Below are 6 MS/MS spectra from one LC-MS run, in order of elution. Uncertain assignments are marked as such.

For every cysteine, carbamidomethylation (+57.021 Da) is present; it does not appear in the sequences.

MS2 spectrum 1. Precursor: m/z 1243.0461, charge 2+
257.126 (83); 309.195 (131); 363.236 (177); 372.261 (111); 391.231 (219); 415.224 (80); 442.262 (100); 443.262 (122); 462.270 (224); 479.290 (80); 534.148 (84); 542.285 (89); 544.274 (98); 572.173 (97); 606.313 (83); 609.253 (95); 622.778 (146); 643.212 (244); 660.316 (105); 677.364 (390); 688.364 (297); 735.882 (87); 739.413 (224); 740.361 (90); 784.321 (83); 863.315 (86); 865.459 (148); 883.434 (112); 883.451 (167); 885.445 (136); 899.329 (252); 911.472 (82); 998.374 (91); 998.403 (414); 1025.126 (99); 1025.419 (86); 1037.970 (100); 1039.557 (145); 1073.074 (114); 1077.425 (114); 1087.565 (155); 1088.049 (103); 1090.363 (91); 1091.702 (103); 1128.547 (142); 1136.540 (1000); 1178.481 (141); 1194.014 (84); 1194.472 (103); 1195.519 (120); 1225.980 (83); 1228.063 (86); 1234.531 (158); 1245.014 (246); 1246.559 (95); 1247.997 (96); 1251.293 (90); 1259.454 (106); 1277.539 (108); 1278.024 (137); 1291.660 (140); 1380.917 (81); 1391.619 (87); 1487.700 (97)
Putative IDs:
1. (pyro)-QENCGAQQVPAGPGTST(ph)PPSSPVR (55%)
2. (pyro)-QENCGAQQVPAGPGTS(ph)TPPSSPVR (25%)
3. (pyro)-QENCGAQQVPAGPGT(ph)STPPSSPVR (10%)
Protein's organism: Homo sapiens | Measured neutral mass: 2484.078 Da
Fragment matches, assuming the first:
257.126 (83) unknown; 309.195 (131) unknown; 363.236 (177) unknown; 372.261 (111) unknown; 391.231 (219) unknown; 415.224 (80) unknown; 442.262 (100) unknown; 443.262 (122) unknown; 462.270 (224) unknown; 479.290 (80) unknown; 534.148 (84) unknown; 542.285 (89) unknown; 544.274 (98) unknown; 572.173 (97) b5; 606.313 (83) unknown; 609.253 (95) unknown; 622.778 (146) y12-H2O++; 643.212 (244) b6; 660.316 (105) y13++; 677.364 (390) unknown; 688.364 (297) unknown; 735.882 (87) unknown; 739.413 (224) y7; 740.361 (90) unknown; 784.321 (83) unknown; 863.315 (86) unknown; 865.459 (148) unknown; 883.434 (112) unknown; 883.451 (167) unknown; 885.445 (136) unknown; 899.329 (252) b8; 911.472 (82) unknown; 998.374 (91) unknown; 998.403 (414) b9; 1025.126 (99) unknown; 1025.419 (86) unknown; 1037.970 (100) unknown; 1039.557 (145) unknown; 1073.074 (114) unknown; 1077.425 (114) b10-H2O; 1087.565 (155) unknown; 1088.049 (103) unknown; 1090.363 (91) unknown; 1091.702 (103) unknown; 1128.547 (142) unknown; 1136.540 (1000) unknown; 1178.481 (141) unknown; 1194.014 (84) unknown; 1194.472 (103) unknown; 1195.519 (120) unknown; 1225.980 (83) unknown; 1228.063 (86) unknown; 1234.531 (158) precursor-NH3++; 1245.014 (246) unknown; 1246.559 (95) unknown; 1247.997 (96) unknown; 1251.293 (90) unknown; 1259.454 (106) unknown; 1277.539 (108) unknown; 1278.024 (137) unknown; 1291.660 (140) unknown; 1380.917 (81) unknown; 1391.619 (87) unknown; 1487.700 (97) y15

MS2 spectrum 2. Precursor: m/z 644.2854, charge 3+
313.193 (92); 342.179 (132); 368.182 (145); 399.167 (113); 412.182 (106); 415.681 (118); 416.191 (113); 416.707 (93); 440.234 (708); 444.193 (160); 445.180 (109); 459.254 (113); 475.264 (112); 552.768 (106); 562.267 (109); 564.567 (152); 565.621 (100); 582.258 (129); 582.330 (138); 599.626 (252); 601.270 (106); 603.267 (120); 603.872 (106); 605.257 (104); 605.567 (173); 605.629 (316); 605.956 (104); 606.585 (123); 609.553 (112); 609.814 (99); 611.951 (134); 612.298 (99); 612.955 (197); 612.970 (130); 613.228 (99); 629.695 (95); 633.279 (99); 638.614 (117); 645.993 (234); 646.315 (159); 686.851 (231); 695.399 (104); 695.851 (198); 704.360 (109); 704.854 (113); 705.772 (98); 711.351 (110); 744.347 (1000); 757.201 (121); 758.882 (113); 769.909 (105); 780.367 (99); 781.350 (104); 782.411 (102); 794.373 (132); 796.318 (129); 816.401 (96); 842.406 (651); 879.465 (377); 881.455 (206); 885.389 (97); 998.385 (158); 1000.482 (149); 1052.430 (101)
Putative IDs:
1. CSPVPGLSSS(ph)PSGSPLHGK (60%)
2. CSPVPGLSS(ph)SPSGSPLHGK (20%)
3. CSPVPGLS(ph)SSPSGSPLHGK (10%)
Protein's organism: Homo sapiens | Measured neutral mass: 1929.834 Da
Fragment matches, assuming the first:
313.193 (92) unknown; 342.179 (132) unknown; 368.182 (145) unknown; 399.167 (113) unknown; 412.182 (106) unknown; 415.681 (118) unknown; 416.191 (113) unknown; 416.707 (93) unknown; 440.234 (708) y9++; 444.193 (160) b4; 445.180 (109) unknown; 459.254 (113) unknown; 475.264 (112) unknown; 552.768 (106) unknown; 562.267 (109) unknown; 564.567 (152) unknown; 565.621 (100) unknown; 582.258 (129) unknown; 582.330 (138) unknown; 599.626 (252) unknown; 601.270 (106) unknown; 603.267 (120) unknown; 603.872 (106) unknown; 605.257 (104) unknown; 605.567 (173) unknown; 605.629 (316) unknown; 605.956 (104) unknown; 606.585 (123) unknown; 609.553 (112) unknown; 609.814 (99) unknown; 611.951 (134) unknown; 612.298 (99) unknown; 612.955 (197) unknown; 612.970 (130) unknown; 613.228 (99) unknown; 629.695 (95) unknown; 633.279 (99) unknown; 638.614 (117) precursor-NH3+++; 645.993 (234) unknown; 646.315 (159) unknown; 686.851 (231) unknown; 695.399 (104) unknown; 695.851 (198) unknown; 704.360 (109) unknown; 704.854 (113) unknown; 705.772 (98) unknown; 711.351 (110) b7; 744.347 (1000) y15++; 757.201 (121) unknown; 758.882 (113) unknown; 769.909 (105) unknown; 780.367 (99) b8-H2O; 781.350 (104) unknown; 782.411 (102) y8; 794.373 (132) unknown; 796.318 (129) unknown; 816.401 (96) unknown; 842.406 (651) y17++; 879.465 (377) y9; 881.455 (206) unknown; 885.389 (97) unknown; 998.385 (158) unknown; 1000.482 (149) unknown; 1052.430 (101) b10

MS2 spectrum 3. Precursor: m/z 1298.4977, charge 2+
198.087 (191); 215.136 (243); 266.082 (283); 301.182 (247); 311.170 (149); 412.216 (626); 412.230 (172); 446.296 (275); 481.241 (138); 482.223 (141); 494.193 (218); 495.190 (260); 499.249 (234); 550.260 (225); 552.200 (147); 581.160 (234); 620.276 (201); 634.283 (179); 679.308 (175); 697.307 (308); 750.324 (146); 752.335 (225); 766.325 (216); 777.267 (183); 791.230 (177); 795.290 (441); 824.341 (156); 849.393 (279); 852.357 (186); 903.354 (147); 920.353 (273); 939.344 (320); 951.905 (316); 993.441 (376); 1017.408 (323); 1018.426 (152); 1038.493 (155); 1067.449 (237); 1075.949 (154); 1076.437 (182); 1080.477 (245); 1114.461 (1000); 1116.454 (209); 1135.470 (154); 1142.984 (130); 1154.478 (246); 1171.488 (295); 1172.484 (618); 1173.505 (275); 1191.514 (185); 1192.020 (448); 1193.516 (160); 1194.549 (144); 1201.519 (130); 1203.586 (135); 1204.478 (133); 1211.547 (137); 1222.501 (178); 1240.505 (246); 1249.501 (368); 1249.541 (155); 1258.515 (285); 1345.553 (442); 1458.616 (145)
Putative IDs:
1. TLS(ph)QSS(ph)ESGTLSSGPPGHTMEVSC (45%)
2. TLS(ph)QSSES(ph)GTLSSGPPGHTMEVSC (15%)
3. TLSQS(ph)S(ph)ESGTLSSGPPGHTMEVSC (15%)
4. T(ph)LSQSS(ph)ESGTLSSGPPGHTMEVSC (10%)
Protein's organism: Homo sapiens | Measured neutral mass: 2594.981 Da
Fragment matches, assuming the first:
198.087 (191) unknown; 215.136 (243) b2; 266.082 (283) y2; 301.182 (247) unknown; 311.170 (149) unknown; 412.216 (626) b4-H3PO4; 412.230 (172) unknown; 446.296 (275) unknown; 481.241 (138) unknown; 482.223 (141) unknown; 494.193 (218) y4; 495.190 (260) unknown; 499.249 (234) b5-H3PO4; 550.260 (225) unknown; 552.200 (147) unknown; 581.160 (234) unknown; 620.276 (201) unknown; 634.283 (179) unknown; 679.308 (175) unknown; 697.307 (308) unknown; 750.324 (146) unknown; 752.335 (225) unknown; 766.325 (216) unknown; 777.267 (183) unknown; 791.230 (177) unknown; 795.290 (441) b7-H3PO4; 824.341 (156) unknown; 849.393 (279) unknown; 852.357 (186) y17++; 903.354 (147) unknown; 920.353 (273) y8; 939.344 (320) b9-H3PO4; 951.905 (316) unknown; 993.441 (376) unknown; 1017.408 (323) y9; 1018.426 (152) unknown; 1038.493 (155) unknown; 1067.449 (237) b21-H3PO4++; 1075.949 (154) unknown; 1076.437 (182) unknown; 1080.477 (245) unknown; 1114.461 (1000) y10; 1116.454 (209) b21++; 1135.470 (154) unknown; 1142.984 (130) unknown; 1154.478 (246) unknown; 1171.488 (295) y11; 1172.484 (618) unknown; 1173.505 (275) unknown; 1191.514 (185) unknown; 1192.020 (448) unknown; 1193.516 (160) unknown; 1194.549 (144) unknown; 1201.519 (130) unknown; 1203.586 (135) unknown; 1204.478 (133) unknown; 1211.547 (137) unknown; 1222.501 (178) unknown; 1240.505 (246) b12-H3PO4; 1249.501 (368) precursor-H3PO4++; 1249.541 (155) unknown; 1258.515 (285) y12; 1345.553 (442) y13; 1458.616 (145) y14

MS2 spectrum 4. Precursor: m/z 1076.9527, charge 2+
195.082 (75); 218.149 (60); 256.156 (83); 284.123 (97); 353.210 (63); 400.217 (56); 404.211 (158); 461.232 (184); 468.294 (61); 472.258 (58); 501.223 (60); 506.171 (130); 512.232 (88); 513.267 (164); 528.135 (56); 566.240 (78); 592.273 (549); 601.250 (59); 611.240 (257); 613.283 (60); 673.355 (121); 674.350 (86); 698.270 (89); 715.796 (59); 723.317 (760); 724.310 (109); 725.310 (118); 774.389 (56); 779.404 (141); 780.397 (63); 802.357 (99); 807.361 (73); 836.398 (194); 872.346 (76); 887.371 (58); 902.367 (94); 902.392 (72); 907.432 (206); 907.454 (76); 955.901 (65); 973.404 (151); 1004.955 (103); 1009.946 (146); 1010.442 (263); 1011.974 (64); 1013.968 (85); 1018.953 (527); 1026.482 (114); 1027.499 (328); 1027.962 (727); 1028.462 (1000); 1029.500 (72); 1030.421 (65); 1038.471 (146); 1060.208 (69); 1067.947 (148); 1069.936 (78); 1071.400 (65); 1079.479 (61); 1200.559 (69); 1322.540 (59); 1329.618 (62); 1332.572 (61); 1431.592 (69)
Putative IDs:
1. KS(ph)SLDSNSSEMAIMMGADAK (55%)
2. KSS(ph)LDSNSSEMAIMMGADAK (40%)
Protein's organism: Homo sapiens | Measured neutral mass: 2151.891 Da
Fragment matches, assuming the first:
195.082 (75) unknown; 218.149 (60) y2; 256.156 (83) unknown; 284.123 (97) unknown; 353.210 (63) unknown; 400.217 (56) unknown; 404.211 (158) y4; 461.232 (184) y5; 468.294 (61) unknown; 472.258 (58) unknown; 501.223 (60) unknown; 506.171 (130) unknown; 512.232 (88) unknown; 513.267 (164) b5-H3PO4; 528.135 (56) unknown; 566.240 (78) unknown; 592.273 (549) y6; 601.250 (59) unknown; 611.240 (257) b5; 613.283 (60) unknown; 673.355 (121) unknown; 674.350 (86) unknown; 698.270 (89) b6; 715.796 (59) b13++; 723.317 (760) y7; 724.310 (109) unknown; 725.310 (118) unknown; 774.389 (56) unknown; 779.404 (141) unknown; 780.397 (63) unknown; 802.357 (99) unknown; 807.361 (73) unknown; 836.398 (194) y8; 872.346 (76) unknown; 887.371 (58) unknown; 902.367 (94) unknown; 902.392 (72) unknown; 907.432 (206) y9; 907.454 (76) unknown; 955.901 (65) unknown; 973.404 (151) unknown; 1004.955 (103) unknown; 1009.946 (146) unknown; 1010.442 (263) unknown; 1011.974 (64) unknown; 1013.968 (85) unknown; 1018.953 (527) unknown; 1026.482 (114) unknown; 1027.499 (328) unknown; 1027.962 (727) precursor-H3PO4++; 1028.462 (1000) precursor-H3PO4++ M+1; 1029.500 (72) unknown; 1030.421 (65) unknown; 1038.471 (146) y10; 1060.208 (69) unknown; 1067.947 (148) precursor-H2O++; 1069.936 (78) unknown; 1071.400 (65) unknown; 1079.479 (61) unknown; 1200.559 (69) unknown; 1322.540 (59) unknown; 1329.618 (62) unknown; 1332.572 (61) unknown; 1431.592 (69) unknown

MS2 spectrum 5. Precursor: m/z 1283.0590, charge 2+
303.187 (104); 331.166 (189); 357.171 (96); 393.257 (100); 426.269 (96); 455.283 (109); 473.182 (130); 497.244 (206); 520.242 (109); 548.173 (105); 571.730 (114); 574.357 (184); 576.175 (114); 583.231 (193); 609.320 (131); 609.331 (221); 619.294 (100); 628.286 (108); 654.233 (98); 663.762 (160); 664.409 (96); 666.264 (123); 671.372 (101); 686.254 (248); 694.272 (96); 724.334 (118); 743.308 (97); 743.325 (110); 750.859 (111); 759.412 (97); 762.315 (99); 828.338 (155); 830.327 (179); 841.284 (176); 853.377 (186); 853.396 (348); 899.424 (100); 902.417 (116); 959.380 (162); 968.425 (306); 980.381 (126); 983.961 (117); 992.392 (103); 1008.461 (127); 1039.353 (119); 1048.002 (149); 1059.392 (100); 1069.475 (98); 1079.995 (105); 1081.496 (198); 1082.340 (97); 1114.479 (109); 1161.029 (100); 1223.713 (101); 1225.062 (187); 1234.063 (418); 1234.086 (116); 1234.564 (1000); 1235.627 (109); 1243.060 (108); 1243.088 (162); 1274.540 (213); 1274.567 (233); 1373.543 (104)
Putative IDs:
1. SSRPS(ph)MDSEGGSLLLDEDSEVFK (80%)
2. S(ph)SRPSMDSEGGSLLLDEDSEVFK (10%)
3. SS(ph)RPSMDSEGGSLLLDEDSEVFK (10%)
Protein's organism: Homo sapiens | Measured neutral mass: 2564.103 Da
Fragment matches, assuming the first:
303.187 (104) unknown; 331.166 (189) b3; 357.171 (96) unknown; 393.257 (100) y3; 426.269 (96) unknown; 455.283 (109) int LLLD; 473.182 (130) int LDED; 497.244 (206) b5-H3PO4; 520.242 (109) unknown; 548.173 (105) unknown; 571.730 (114) unknown; 574.357 (184) unknown; 576.175 (114) unknown; 583.231 (193) unknown; 609.320 (131) y5; 609.331 (221) unknown; 619.294 (100) unknown; 628.286 (108) b6-H3PO4; 654.233 (98) unknown; 663.762 (160) unknown; 664.409 (96) unknown; 666.264 (123) unknown; 671.372 (101) unknown; 686.254 (248) b13++; 694.272 (96) unknown; 724.334 (118) y6; 743.308 (97) b7-H3PO4; 743.325 (110) unknown; 750.859 (111) unknown; 759.412 (97) unknown; 762.315 (99) unknown; 828.338 (155) unknown; 830.327 (179) b8-H3PO4; 841.284 (176) b7; 853.377 (186) unknown; 853.396 (348) y7; 899.424 (100) unknown; 902.417 (116) unknown; 959.380 (162) b9-H3PO4; 968.425 (306) y8; 980.381 (126) unknown; 983.961 (117) unknown; 992.392 (103) unknown; 1008.461 (127) unknown; 1039.353 (119) b9-H2O; 1048.002 (149) unknown; 1059.392 (100) unknown; 1069.475 (98) unknown; 1079.995 (105) unknown; 1081.496 (198) y9; 1082.340 (97) unknown; 1114.479 (109) unknown; 1161.029 (100) b22-H3PO4++; 1223.713 (101) unknown; 1225.062 (187) unknown; 1234.063 (418) precursor-H3PO4++; 1234.086 (116) unknown; 1234.564 (1000) precursor-H3PO4++ M+1; 1235.627 (109) unknown; 1243.060 (108) unknown; 1243.088 (162) unknown; 1274.540 (213) precursor-NH3++; 1274.567 (233) unknown; 1373.543 (104) unknown

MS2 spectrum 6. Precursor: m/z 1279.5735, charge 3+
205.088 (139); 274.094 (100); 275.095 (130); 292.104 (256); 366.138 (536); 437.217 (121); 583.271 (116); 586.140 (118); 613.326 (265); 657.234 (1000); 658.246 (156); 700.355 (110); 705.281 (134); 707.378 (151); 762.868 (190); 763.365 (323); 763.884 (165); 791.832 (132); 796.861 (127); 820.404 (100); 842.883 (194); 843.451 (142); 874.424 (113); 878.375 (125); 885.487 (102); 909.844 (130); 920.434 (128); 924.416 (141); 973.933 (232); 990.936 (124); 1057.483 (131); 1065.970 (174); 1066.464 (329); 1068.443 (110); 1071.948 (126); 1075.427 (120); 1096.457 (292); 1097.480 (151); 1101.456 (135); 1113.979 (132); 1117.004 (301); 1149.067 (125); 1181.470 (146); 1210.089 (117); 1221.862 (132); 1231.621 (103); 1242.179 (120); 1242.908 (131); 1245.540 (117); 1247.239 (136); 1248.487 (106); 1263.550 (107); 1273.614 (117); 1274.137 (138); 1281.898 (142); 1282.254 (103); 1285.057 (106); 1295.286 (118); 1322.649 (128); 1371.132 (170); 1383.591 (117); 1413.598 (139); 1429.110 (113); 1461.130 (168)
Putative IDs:
1. AM(ox)VADNSLYDPESPVTPSTPGS(ph)PPVS(ph)PGPLSPGGTPGK (45%)
2. AM(ox)VADNSLYDPESPVTPST(ph)PGSPPVS(ph)PGPLSPGGTPGK (5%)
Measured neutral mass: 3835.699 Da
Fragment matches, assuming the first:
205.088 (139) unknown; 274.094 (100) unknown; 275.095 (130) unknown; 292.104 (256) unknown; 366.138 (536) unknown; 437.217 (121) unknown; 583.271 (116) unknown; 586.140 (118) unknown; 613.326 (265) y7; 657.234 (1000) unknown; 658.246 (156) unknown; 700.355 (110) y8; 705.281 (134) b7; 707.378 (151) unknown; 762.868 (190) y16++; 763.365 (323) y16++ M+1; 763.884 (165) unknown; 791.832 (132) unknown; 796.861 (127) unknown; 820.404 (100) unknown; 842.883 (194) unknown; 843.451 (142) unknown; 874.424 (113) y19-H3PO4++; 878.375 (125) unknown; 885.487 (102) unknown; 909.844 (130) unknown; 920.434 (128) unknown; 924.416 (141) unknown; 973.933 (232) y20++; 990.936 (124) unknown; 1057.483 (131) unknown; 1065.970 (174) y22++; 1066.464 (329) y22++ M+1; 1068.443 (110) unknown; 1071.948 (126) unknown; 1075.427 (120) unknown; 1096.457 (292) b10; 1097.480 (151) unknown; 1101.456 (135) unknown; 1113.979 (132) unknown; 1117.004 (301) unknown; 1149.067 (125) unknown; 1181.470 (146) unknown; 1210.089 (117) unknown; 1221.862 (132) unknown; 1231.621 (103) unknown; 1242.179 (120) unknown; 1242.908 (131) unknown; 1245.540 (117) unknown; 1247.239 (136) unknown; 1248.487 (106) unknown; 1263.550 (107) unknown; 1273.614 (117) y27-H3PO4++; 1274.137 (138) unknown; 1281.898 (142) unknown; 1282.254 (103) unknown; 1285.057 (106) unknown; 1295.286 (118) unknown; 1322.649 (128) unknown; 1371.132 (170) y28++; 1383.591 (117) unknown; 1413.598 (139) unknown; 1429.110 (113) unknown; 1461.130 (168) unknown

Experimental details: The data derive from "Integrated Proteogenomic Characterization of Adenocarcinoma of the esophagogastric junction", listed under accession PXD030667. Sample: Homo sapiens. The digestion used trypsin. Spectra were acquired on autoflex.